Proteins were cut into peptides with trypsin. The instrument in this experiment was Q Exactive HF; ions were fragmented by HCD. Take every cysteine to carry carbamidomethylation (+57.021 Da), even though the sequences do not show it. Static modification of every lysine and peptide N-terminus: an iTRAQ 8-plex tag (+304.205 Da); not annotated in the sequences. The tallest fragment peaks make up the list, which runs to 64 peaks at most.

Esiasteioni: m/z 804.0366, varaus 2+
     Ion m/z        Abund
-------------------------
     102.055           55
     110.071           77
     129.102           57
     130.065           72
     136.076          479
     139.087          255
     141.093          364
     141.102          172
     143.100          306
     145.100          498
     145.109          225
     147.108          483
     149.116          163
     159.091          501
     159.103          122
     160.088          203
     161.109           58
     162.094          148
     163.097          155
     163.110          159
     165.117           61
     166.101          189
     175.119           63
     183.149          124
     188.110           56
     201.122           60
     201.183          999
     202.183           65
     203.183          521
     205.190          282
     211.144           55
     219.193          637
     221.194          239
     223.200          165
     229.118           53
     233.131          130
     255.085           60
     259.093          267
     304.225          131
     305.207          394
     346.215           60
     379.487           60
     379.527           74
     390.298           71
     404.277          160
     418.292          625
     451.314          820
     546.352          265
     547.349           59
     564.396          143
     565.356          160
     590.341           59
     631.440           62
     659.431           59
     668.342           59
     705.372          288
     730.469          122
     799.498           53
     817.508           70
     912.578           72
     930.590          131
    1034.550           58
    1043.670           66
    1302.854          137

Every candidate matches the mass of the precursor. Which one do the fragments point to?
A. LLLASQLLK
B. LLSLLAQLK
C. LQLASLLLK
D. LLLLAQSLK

C
b and y ions with a match: 5 for A, 4 for B, 9 for C and 4 for D.

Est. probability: 0.99
Peak labels:
- 390.298: a1
- 418.292: b1
- 451.314: y1
- 546.352: b2
- 564.396: y2
- 631.440: a3
- 659.431: b3
- 730.469: b4
- 799.498: b5-H2O
- 817.508: b5
- 912.578: b6-H2O
- 930.590: b6
- 1043.670: b7